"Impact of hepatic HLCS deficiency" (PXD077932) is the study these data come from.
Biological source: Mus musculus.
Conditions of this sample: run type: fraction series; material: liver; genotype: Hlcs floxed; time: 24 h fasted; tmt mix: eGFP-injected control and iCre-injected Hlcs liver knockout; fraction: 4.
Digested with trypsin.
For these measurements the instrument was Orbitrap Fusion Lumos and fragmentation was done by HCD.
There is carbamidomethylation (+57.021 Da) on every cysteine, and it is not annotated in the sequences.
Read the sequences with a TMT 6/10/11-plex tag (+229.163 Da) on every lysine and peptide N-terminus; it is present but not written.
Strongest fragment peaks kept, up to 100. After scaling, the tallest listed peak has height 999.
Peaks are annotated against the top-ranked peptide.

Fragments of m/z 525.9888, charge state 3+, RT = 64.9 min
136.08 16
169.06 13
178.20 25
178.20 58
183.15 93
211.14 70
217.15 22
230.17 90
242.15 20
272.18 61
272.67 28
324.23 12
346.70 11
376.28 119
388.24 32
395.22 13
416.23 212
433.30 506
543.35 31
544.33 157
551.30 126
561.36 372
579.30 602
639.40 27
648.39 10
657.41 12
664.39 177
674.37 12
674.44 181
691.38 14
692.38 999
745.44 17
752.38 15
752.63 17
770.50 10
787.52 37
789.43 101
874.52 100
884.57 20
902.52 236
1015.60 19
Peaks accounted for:
136.08  imm Y
183.15  int. LP-CO
211.14  int. LP
217.15  y2^2
230.17  whole tag
242.15  int. LQ
272.67  y3-NH3^2
324.23  int. LPL
376.28  y1
388.24  a2
416.23  b2
433.30  y2
543.35  y3-H2O
544.33  y3-NH3
551.30  a3
561.36  y3
579.30  b3
657.41  y4-NH3
664.39  a4
674.37  b4-H2O
674.44  y4
692.38  b4
770.50  y5-NH3
787.52  y5
789.43  b5
874.52  a6
884.57  y6
902.52  b6
1015.60  b7
Call: GEYLPLLQGK [high, 99%]
PTMs: only the fixed ones
Formula: C68[13C]8H124N14[15N]2O19
Mass error: +0.5 ppm
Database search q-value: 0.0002
From protein: Ornithine transcarbamylase, mitochondrial (Otc, P11725)
Position in protein: 71-80
Taxon: Mus musculus
Measured neutral mass: 1574.945 Da